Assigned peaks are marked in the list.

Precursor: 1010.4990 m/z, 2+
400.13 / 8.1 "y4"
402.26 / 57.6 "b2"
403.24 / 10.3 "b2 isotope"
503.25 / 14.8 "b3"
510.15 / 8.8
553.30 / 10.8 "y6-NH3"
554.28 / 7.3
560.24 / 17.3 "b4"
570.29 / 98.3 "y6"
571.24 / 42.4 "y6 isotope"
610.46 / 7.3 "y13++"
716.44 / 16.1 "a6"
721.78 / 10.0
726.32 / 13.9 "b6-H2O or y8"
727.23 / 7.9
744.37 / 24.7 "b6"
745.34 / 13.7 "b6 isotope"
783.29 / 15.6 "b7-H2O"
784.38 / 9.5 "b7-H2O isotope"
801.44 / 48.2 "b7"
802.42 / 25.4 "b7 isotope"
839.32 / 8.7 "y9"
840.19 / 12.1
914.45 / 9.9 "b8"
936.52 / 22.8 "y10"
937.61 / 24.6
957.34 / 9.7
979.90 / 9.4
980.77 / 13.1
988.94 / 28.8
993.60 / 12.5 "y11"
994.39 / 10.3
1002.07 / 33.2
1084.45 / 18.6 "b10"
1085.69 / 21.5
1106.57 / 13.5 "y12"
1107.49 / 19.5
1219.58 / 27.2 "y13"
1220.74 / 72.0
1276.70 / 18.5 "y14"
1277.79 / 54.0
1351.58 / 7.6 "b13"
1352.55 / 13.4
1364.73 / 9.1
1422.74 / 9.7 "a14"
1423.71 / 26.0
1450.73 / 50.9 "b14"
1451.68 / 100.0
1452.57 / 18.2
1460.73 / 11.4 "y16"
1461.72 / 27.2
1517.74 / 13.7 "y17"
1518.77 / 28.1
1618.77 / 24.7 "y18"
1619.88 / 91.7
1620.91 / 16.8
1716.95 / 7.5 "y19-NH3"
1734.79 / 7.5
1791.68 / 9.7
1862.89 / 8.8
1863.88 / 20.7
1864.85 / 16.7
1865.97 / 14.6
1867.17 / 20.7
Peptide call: (tmt)-GDTGPSGP(ox)P(ox)GPP(ox)GVP(ox)GPAGR [0.75]; or something else [0.25]

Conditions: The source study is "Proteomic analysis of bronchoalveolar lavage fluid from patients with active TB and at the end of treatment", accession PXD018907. Taxon: Homo sapiens. Exploratory study of the host proteome in bronchoalveolar lavage fluid supernatant from tuberculosis patients, comparing active pretreatment TB cases with clinically cured patients at the end of standard 6-month therapy (one of whom later relapsed). All ten patient samples were multiplexed in a single TMT 10-plex set and fractionated into 10 fractions before LC-MS. BALF supernatant filtered, concentrated, albumin/IgG depleted, acetone precipitated, FASP trypsin digestion, TMT 10-plex labelling, pooled, C18 StageTip high-pH fractionation (10 fractions); nanoLC C18, Orbitrap Fusion Lumos, positive DDA SPS-MS3. Protease: trypsin. Instrument = Orbitrap Fusion Lumos; fragmentation = CID. The fragment scans are low resolution (about ±0.5 m/z).